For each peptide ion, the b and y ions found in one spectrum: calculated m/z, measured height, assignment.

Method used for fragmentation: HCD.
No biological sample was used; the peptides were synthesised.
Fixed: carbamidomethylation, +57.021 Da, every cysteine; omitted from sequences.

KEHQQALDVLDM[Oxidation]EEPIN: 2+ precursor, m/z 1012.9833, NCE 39
[133.0608] 28 <y1>
[246.1448] 45 <y2>
[258.1448] 6 <b2>
[343.1976] 100 <y3>
[395.2037] 19 <b3>
[475.7382] 47 <b8++>
[523.2623] 23 <b4>
[525.2723] 17 <b9++>
[639.3279] 21 <b11++>
[651.3209] 19 <b5>
[712.8456] 4 <b12++>
[722.3580] 28 <b6>
[835.4421] 28 <b7>
[950.4690] 55 <b8>
[1049.5375] 32 <b9>
[1162.6215] 15 <b10>
[1277.6484] 12 <b11>

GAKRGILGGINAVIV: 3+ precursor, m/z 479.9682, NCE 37
[118.0863] 35 <y1>
[129.0659] 2 <b2>
[231.1703] 43 <y2>
[257.1608] 1 <b3>
[292.1874] 1 <b6++>
[348.7294] 4 <b7++>
[377.2401] 3 <b8++>
[405.7509] 19 <b9++>
[413.2619] 2 <b4>
[462.2929] 27 <b10++>
[470.2834] 2 <b5>
[519.3143] 100 <b11++>
[554.8329] 55 <b12++>
[583.3674] 11 <b6>
[604.3671] 4 <b13++>
[696.4515] 15 <b7>
[753.4730] 7 <b8>
[810.4944] 20 <b9>
[923.5785] 16 <b10>
[1037.6215] 7 <b11>
[1108.6586] 8 <b12>
[1207.7269] 1 <b13>

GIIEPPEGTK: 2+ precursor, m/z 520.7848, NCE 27
[147.1128] 1 <y1>
[171.1128] 13 <b2>
[266.1423] 1 <y5++>
[284.1969] 17 <b3>
[305.1819] 2 <y3>
[314.6687] 18 <y6++>
[413.2395] 5 <b4>
[434.2245] 1 <y4>
[435.7320] 5 <y8++>
[531.2773] 5 <y5>
[628.3301] 100 <y6>
[757.3727] 27 <y7>
[870.4567] 23 <y8>

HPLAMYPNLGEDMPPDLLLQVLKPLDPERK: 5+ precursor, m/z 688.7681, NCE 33
[147.1128] 12 <y1>
[235.1190] 18 <b2>
[265.1583] 13 <y4++>
[303.2139] 5 <y2>
[348.2030] 4 <b3>
[405.7020] 7 <b7++>
[419.2401] 8 <b4>
[427.7402] 14 <y7++>
[462.7234] 9 <b8++>
[479.2926] 2 <y12+++>
[491.7876] 10 <y8++>
[519.2655] 9 <b9++>
[529.3093] 68 <y4>
[547.7762] 5 <b10++>
[550.2806] 27 <b5>
[597.8639] 8 <y10++>
[625.3752] 9 <y16+++>
[657.7261] 100 <y17+++>
[661.8932] 16 <y11++>
[701.4062] 4 <y18+++>
[713.3439] 65 <b6>
[718.4352] 14 <y12++>
[774.9772] 6 <y13++>
[831.5193] 5 <y14++>
[839.4646] 3 <y22+++>
[854.4730] 43 <y7>
[889.0327] 7 <y15++>
[924.4396] 37 <b8>
[937.5591] 30 <y16++>
[982.5680] 32 <y8>
[986.0855] 44 <y17++>
[1037.5237] 5 <b9>
[1095.6521] 20 <y9>
[1109.1193] 4 <y19++>
[1194.7205] 3 <y10>
[1338.6147] 4 <b12>
[1469.6552] 4 <b13>

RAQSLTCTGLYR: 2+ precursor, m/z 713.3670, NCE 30
[175.1190] 100 <y1>
[508.2878] 10 <y4>
[556.3202] 9 <b5>
[657.3679] 11 <b6>
[870.4138] 28 <y7>
[975.4677] 48 <b9>
[1070.5299] 11 <y9>
[1088.5518] 82 <b10>
[1198.5885] 15 <y10>
[1251.6150] 65 <b11>
[1269.6256] 65 <y11>

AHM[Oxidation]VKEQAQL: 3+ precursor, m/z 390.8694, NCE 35
[132.1019] 55 <y1>
[209.1033] 100 <b2>
[356.1387] 52 <b3>
[356.6760] 8 <b6++>
[408.2347] 6 <y7++>
[420.7053] 6 <b7++>
[455.2071] 38 <b4>
[583.3021] 2 <b5>
[712.3447] 2 <b6>

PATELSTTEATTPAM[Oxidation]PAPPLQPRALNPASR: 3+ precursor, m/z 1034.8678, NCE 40
[169.0972] 100 <b2>
[175.1190] 43 <y1>
[262.1510] 6 <y2>
[270.1448] 70 <b3>
[399.1874] 83 <b4>
[430.2408] 27 <y4>
[491.2831] 6 <y9++>
[512.2715] 21 <b5>
[544.2838] 7 <y5>
[599.3035] 7 <b6>
[657.3679] 7 <y6>
[660.3807] 9 <y12++>
[708.9072] 61 <y13++>
[728.4050] 11 <y7>
[792.9521] 57 <y15++>
[1416.8070] 8 <y13>

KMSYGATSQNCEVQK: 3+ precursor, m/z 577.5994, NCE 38
[147.1128] 74 <y1>
[260.1427] 19 <b2>
[275.1714] 58 <y2>
[319.6520] 4 <b6++>
[332.1602] 7 <y5++>
[347.1747] 37 <b3>
[370.1758] 5 <b7++>
[374.2398] 62 <y3>
[413.6918] 3 <b8++>
[503.2824] 34 <y4>
[510.2381] 13 <b4>
[567.2595] 58 <b5>
[611.2800] 3 <y11++>
[638.2966] 97 <b6>
[663.3130] 70 <y5>
[679.2792] 3 <b12++>
[739.3444] 31 <b7>
[777.3560] 100 <y6>
[826.3763] 15 <b8>
[905.4146] 14 <y7>
[954.4349] 11 <b9>
[992.4466] 19 <y8>
[1068.4779] 5 <b10>
[1093.4943] 3 <y9>

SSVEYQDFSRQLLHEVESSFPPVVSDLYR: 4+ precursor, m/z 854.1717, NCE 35
[175.0713] 2 <b2>
[175.1190] 7 <y1>
[274.1397] 1 <b3>
[338.1823] 2 <y2>
[403.1823] 3 <b4>
[451.2664] 13 <y3>
[474.7611] 19 <y8++>
[523.2875] 100 <y9++>
[566.2933] 4 <y4>
[653.3253] 19 <y5>
[664.2993] 2 <b11++>
[752.3937] 30 <y6>
[777.3834] 1 <b13++>
[845.9128] 8 <b14++>
[851.4622] 14 <y7>
[910.4341] 20 <b15++>
[948.5149] 58 <y8>
[959.9683] 10 <b16++>
[1024.4896] 13 <b17++>
[1045.5676] 17 <y9>
[1068.0056] 6 <b18++>
[1111.5216] 5 <b19++>
[1185.0559] 4 <b20++>
[1440.6754] 3 <b12>
[1553.7594] 7 <b13>

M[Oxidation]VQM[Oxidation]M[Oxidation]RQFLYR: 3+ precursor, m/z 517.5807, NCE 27
[175.1190] 3 <y1>
[247.1111] 12 <b2>
[299.6710] 1 <y4++>
[338.1823] 4 <y2>
[375.1697] 5 <b3>
[441.7509] 6 <y6++>
[451.2664] 7 <y3>
[477.2037] 2 <b7++>
[515.2686] 10 <y7++>
[522.2051] 1 <b4>
[550.7379] 1 <b8++>
[588.7863] 34 <y8++>
[598.3348] 7 <y4>
[652.8156] 100 <y9++>
[669.2405] 1 <b5>
[702.3497] 20 <y10++>
[726.3933] 3 <y5>